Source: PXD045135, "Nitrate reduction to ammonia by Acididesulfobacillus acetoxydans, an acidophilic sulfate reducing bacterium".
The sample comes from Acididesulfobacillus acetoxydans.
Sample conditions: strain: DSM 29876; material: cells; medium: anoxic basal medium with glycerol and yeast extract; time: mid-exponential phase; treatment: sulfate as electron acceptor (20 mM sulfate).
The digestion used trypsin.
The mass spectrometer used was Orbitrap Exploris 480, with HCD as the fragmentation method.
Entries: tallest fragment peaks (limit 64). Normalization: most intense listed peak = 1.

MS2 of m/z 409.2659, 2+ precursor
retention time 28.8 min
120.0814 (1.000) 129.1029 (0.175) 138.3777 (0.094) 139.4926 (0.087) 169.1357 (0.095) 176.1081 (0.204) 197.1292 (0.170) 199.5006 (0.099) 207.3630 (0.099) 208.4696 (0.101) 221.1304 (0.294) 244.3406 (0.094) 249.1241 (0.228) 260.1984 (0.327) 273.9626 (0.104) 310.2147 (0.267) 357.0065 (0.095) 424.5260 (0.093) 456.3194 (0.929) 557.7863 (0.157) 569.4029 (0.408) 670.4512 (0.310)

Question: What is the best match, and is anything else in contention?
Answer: {"FTIPVLK": "very strong, 99%"}

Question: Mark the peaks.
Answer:
| m/z | ion |
|---|---|
| 260.20 | y2 |
| 456.32 | y4 |
| 569.40 | y5 |
| 670.45 | y6 |
| 249.12 | b2 |
| 129.10 | y1-H2O |
| 221.13 | a2 |
| 169.14 | int. PV-CO |
| 197.13 | int. PV |
| 310.21 | int. IPV |
| 120.08 | imm(F) |

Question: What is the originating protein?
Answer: Cytochrome-c3 hydrogenase, gamma subunit (DEACI_4123, A0A8S0X7G8), residues 232 to 238.